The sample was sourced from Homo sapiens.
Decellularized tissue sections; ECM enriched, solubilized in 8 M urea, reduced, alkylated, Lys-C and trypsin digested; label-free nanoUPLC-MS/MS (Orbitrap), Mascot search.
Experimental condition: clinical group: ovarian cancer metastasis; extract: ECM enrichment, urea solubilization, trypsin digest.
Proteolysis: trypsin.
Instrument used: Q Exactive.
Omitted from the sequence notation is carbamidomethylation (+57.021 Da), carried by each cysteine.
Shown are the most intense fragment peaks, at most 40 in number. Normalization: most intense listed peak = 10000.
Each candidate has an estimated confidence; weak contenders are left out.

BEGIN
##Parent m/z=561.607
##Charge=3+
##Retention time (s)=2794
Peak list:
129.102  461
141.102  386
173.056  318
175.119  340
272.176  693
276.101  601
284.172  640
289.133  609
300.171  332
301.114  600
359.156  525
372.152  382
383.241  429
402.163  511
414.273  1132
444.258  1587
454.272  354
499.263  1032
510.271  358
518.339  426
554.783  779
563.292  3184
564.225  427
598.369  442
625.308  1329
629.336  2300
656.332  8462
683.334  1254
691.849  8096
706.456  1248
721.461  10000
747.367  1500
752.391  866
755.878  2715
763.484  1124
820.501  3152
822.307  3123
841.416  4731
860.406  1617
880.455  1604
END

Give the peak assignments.
175.119 (y1), 444.258 (y4), 629.336 (y6), 841.416 (y8), 499.263 (y9++), 563.292 (y10++), 656.332 (y11++), 691.849 (y12++), 755.878 (y13++), 173.056 (b1), 301.114 (b2), 372.152 (b3), 554.783 (y10-NH3++), 683.334 (y12-NH3++), 747.367 (y13-NH3++)

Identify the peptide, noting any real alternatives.
1) [Carbamyl]-EQAWQRPDGQPATR (confidence 0.90)

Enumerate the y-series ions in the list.
y1, y4, y6, y8, y9, y10, y11, y12 and y13.

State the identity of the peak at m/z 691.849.
You are looking at y12++ at m/z 691.849, which corresponds to the last 12 residues (AWQRPDGQPATR), charge 2+.

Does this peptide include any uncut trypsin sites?
No.

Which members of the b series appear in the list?
b1, b2 and b3.